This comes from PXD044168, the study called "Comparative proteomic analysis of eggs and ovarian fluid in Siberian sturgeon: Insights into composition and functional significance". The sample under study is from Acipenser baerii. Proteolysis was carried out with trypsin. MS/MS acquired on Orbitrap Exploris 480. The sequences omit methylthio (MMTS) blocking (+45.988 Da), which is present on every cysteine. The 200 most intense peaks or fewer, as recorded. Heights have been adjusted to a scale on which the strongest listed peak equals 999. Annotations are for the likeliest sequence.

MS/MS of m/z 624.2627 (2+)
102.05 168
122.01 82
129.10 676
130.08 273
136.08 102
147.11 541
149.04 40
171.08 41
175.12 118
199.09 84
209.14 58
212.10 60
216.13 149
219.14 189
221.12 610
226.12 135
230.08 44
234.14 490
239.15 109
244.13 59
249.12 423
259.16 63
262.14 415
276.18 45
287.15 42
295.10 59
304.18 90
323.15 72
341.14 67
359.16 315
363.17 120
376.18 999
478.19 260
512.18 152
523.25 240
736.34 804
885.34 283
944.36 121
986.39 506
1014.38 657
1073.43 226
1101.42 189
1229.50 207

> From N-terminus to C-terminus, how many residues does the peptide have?
Its length is 10 residues.

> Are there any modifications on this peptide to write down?
No, none to report.

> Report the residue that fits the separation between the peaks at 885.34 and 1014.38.
They sit 129.04 apart, and that matches glutamate (E) (residue mass 129.04).

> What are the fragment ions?
102.05 immonium E, 129.10 y1-H2O, 136.08 immonium Y, 147.11 y1, 216.13 y2-H2O, 234.14 y2, 276.18 a2, 287.15 b2-NH3, 304.18 b2, 512.18 y4, 736.34 b6, 885.34 b7, 986.39 a8, 1014.38 b8, 1101.42 b9

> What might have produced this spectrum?
  RFPGYDCESK: 0.99

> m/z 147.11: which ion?
At m/z 147.11 the ion is y1, which denotes the last residue (K), charge 1+.

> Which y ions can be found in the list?
y1, y2 and y4.

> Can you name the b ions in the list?
b2, b6, b7, b8 and b9.